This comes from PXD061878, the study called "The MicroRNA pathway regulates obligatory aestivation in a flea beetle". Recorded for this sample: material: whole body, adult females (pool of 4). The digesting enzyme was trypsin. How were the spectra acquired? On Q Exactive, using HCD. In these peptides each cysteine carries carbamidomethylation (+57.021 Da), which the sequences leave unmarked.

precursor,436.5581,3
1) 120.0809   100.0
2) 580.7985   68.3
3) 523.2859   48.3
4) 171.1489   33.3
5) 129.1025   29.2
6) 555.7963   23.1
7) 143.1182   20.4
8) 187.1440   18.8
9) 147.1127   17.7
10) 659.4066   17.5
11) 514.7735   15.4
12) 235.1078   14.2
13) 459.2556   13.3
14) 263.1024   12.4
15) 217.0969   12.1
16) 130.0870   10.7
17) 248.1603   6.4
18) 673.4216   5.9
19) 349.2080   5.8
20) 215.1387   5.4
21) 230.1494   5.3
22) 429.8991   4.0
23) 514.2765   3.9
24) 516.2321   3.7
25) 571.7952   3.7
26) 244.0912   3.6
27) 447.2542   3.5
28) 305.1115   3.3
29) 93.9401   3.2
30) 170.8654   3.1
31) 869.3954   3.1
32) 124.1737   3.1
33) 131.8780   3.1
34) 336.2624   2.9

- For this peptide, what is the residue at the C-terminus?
  K (lysine).

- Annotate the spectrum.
  147.11 = y1, 248.16 = y2, 349.21 = y3, 459.26 = y8++, 523.29 = y9++, 580.80 = y10++, 263.10 = b2, 129.10 = y1-H2O, 130.09 = y1-NH3, 230.15 = y2-H2O, 514.28 = y9-H2O++, 514.77 = y9-NH3++, 571.80 = y10-H2O++, 235.11 = a2, 244.09 = internal DQ, 120.08 = imm F

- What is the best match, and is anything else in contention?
  FDQSRPVETTK, probability 99%